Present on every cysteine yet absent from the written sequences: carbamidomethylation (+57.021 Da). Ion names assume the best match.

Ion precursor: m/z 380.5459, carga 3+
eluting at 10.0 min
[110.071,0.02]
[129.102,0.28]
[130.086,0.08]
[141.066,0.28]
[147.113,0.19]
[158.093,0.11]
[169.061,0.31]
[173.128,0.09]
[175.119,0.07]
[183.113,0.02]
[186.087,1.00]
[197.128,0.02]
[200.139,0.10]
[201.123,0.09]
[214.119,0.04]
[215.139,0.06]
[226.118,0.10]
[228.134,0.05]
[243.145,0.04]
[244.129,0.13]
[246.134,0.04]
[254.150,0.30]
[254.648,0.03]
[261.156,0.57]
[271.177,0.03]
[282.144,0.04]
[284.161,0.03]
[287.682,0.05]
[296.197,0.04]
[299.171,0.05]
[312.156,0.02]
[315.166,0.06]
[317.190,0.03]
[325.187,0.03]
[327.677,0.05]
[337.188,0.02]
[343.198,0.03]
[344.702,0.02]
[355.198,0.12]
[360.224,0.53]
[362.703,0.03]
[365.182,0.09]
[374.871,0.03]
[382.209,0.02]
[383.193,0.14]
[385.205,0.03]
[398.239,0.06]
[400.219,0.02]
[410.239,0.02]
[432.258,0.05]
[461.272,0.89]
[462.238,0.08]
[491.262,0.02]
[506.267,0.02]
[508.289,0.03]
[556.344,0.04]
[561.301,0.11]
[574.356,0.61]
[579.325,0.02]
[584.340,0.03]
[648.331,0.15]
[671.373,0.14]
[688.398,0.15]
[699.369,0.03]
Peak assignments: 110.071 [immonium H], 129.102 [y1-H2O], 130.086 [y1-NH3], 147.113 [y1], 200.139 [y2-H2O], 201.123 [y2-NH3], 246.134 [b4-NH3++], 254.648 [b4++], 365.182 [y3], 374.871 [precursor-NH3+++], 385.205 [y7++], 398.239 [y4-CH4SO], 462.238 [y4], 491.262 [b4-NH3], 506.267 [y9++], 508.289 [b4], 561.301 [y5], 579.325 [b5]
Rank 1: KLEHAVPM[+15.9949]AK, 90%
Formula: C50H86N14O14S; Monoisotopic mass: 1138.6169 Da; Cleavages seen: 7 of 9; Stretches of unproven order: L2-E3, M8-A9
Probably mixed in: ANITVNK, 2+, precursor 380.22. Ions: 186.087 [b2], 261.156 [y2], 299.171 [b3], 360.224 [y3], 400.219 [b4], 461.272 [y4], 574.356 [y5], 688.398 [y6]

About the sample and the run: Enzyme used for proteolysis: trypsin. Measured on Orbitrap Exploris 480 (HCD).